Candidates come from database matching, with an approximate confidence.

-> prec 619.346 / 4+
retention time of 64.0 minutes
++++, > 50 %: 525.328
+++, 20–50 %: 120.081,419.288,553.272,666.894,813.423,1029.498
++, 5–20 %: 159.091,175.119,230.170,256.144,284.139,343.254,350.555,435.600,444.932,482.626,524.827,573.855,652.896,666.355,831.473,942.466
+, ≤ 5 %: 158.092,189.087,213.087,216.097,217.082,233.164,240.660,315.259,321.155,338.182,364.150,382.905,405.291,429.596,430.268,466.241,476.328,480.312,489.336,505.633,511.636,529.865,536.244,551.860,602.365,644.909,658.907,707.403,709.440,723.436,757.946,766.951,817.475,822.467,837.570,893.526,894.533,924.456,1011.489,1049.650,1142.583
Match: (tmt)-IHK(tmt)PDPWLSEFLSQYR (prob. 0.99)
PTMs: a TMT 6/10/11-plex tag on the N-terminus and a TMT 6/10/11-plex tag on K3
Theoretical neutral mass: 2473.3524 Da
Explained intensity: 85%
Backbone bonds with an ion: 14 of 15
From protein: Peroxisomal bifunctional enzyme (Ehhadh, Q9DBM2)
Position in protein: 584-599
Taxon: Mus musculus
Neutral mass: 2473.355 Da
Stretches of unproven order: P4-D5
Matched peaks: 175.119 y1; 338.182 y2; 466.241 y3; 553.272 y4; 666.355 y5; 813.423 y6; 942.466 y7; 1029.498 y8; 1142.583 y9; 343.254 b1; 480.312 b2; 240.660 b2^2+; 837.570 b3; 419.288 b3^2+; 1049.650 b5; 525.328 b5^2+; 350.555 b5^3+; 573.855 b6^2+; 382.905 b6^3+; 666.894 b7^2+; 444.932 b7^3+; 723.436 b8^2+; 482.626 b8^3+; 766.951 b9^2+; 511.636 b9^3+; 831.473 b10^2+; 158.092 y1-NH3; 321.155 y2-NH3; 536.244 y4-NH3; 924.456 y7-H2O; 1011.489 y8-H2O; 757.946 b9-H2O^2+; 822.467 b10-H2O^2+; 315.259 a1; 189.087 SE-CO internal; 213.087 PD internal; 216.097 SQ internal; 217.082 SE internal; 256.144 PW-CO internal; 284.139 PW internal; 364.150 SEF internal; 707.403 HK(tmt)PD internal; 120.081 imm F; 159.091 imm W; 230.170 cleaved tag

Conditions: Species sampled: Mus musculus. Conditions of this sample: strain: C57BL/6N; sex: male and female mixed in TMT set. The sample was digested using trypsin. Fragment spectra were generated by HCD and measured on Orbitrap Exploris 240.